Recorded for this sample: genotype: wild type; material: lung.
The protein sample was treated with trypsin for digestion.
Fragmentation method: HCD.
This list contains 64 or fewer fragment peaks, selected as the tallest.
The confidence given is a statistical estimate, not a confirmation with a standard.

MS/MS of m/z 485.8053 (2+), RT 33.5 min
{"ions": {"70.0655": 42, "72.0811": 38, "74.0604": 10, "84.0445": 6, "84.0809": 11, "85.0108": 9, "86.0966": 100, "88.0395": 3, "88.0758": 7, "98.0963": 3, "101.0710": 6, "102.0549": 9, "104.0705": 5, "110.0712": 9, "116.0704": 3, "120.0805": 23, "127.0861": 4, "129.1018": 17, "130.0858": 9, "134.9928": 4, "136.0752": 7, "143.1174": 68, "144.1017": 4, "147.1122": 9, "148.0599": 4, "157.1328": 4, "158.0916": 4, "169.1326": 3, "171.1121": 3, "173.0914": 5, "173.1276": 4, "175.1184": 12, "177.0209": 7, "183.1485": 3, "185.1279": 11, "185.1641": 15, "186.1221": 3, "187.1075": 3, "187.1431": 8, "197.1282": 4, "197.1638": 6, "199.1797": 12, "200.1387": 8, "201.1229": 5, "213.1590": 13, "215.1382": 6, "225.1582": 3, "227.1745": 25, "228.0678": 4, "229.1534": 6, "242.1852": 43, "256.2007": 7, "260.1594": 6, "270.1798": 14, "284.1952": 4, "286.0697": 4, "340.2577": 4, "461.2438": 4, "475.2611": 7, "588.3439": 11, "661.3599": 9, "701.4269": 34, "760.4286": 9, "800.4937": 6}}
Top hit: [Carbamidomethyl]-LVIITAGAR
Probability: 0.85
Close rivals: none of these (confidence 0.15)
Modifications: carbamidomethylation on the N-terminus | Elemental formula: C43H79N13O12 | Precursor mass error: -1.1 ppm | Intensity explained: 58% | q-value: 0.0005 | Residues whose order the peaks leave open: T5-A8
Annotated peaks: 72.0811 = Imm-V, 74.0604 = Imm-T, 86.0966 = Imm-L/I, 143.1174 = a1+, 158.0916 = y1-NH3+, 171.1121 = b1+, 173.0914 = internal TA, 175.1184 = y1+, 185.1641 = internal VI-CO, 187.1431 = internal IT-CO, 197.1282 = internal IT-H2O, 199.1797 = internal II-CO, 213.1590 = internal VI, 215.1382 = internal IT, 227.1745 = internal II, 242.1852 = a2+, 270.1798 = b2+, 475.2611 = y5+, 588.3439 = y6+, 701.4269 = y7+, 800.4937 = y8+